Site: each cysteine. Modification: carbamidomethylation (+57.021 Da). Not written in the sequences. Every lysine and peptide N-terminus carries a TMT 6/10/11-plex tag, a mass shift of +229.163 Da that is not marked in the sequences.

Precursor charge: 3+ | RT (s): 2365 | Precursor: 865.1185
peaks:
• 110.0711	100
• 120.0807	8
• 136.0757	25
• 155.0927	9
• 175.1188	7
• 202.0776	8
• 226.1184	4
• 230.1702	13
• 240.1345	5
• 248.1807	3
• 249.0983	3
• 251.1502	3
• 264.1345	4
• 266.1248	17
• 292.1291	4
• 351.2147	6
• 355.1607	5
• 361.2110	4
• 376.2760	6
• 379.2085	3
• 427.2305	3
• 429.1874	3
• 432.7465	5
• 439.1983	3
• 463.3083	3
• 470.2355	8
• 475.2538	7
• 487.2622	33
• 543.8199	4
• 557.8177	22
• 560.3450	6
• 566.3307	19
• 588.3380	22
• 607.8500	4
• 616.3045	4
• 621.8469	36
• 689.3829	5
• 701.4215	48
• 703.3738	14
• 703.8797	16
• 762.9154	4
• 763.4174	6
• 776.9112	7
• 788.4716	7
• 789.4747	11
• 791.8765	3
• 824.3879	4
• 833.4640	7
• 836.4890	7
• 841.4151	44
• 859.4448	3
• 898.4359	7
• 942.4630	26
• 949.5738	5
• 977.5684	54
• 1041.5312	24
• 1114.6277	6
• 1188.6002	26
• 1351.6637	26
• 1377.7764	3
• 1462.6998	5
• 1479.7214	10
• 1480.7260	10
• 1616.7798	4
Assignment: MNILYIHQYFVTPQEPGGTR
Estimated confidence: confident
Precursor error: -1.0 ppm
Bonds covered: 14 of 19
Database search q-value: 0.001
From protein: Glycosyltransferase WbuB (EU348_16710, A0A411DQU2)
Stretches of unproven order: Y5-I6, P13-Q14, P16-T19
Fragment annotation: imm(H) (110.0711) | b6 (977.5684) | b4 (701.4215) | y8 (841.4151) | b8++ (621.8469) | y5 (487.2622) | y11 (1188.6002) | y9 (942.4630) | y12 (1351.6637) | imm(Y) (136.0757) | y10 (1041.5312) | b3 (588.3380) | b7++ (557.8177) | int(HQ) (266.1248) | b9++ M+1 (703.8797) | b9++ (703.3738) | tag ion (230.1702) | y13 M+1 (1480.7260) | y13 (1479.7214) | y5-NH3 (470.2355) | imm(F) (120.0807) | b2 (475.2538) | b10++ (776.9112) | y1 (175.1188) | b7 (1114.6277) | a3 (560.3450) | y13-NH3 (1462.6998) | a6 (949.5738) | int(PQE) (355.1607) | int(QY) (292.1291) | y14 (1616.7798) | y8-NH3 (824.3879) | b1 (361.2110) | int(QY-CO) (264.1345) | int(PQ) (226.1184) | y6 (616.3045) | int(HQY) (429.1874) | int(QYF) (439.1983) | int(IH) (251.1502) | int(IHQ) (379.2085) | p-NH3+++ (859.4448)

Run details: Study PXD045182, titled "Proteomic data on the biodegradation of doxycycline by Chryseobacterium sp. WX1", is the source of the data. The specimen is from Chryseobacterium sp. P567. Proteins were cut into peptides with trypsin. Spectra were acquired by HCD fragmentation; the instrument was Orbitrap Exploris 480.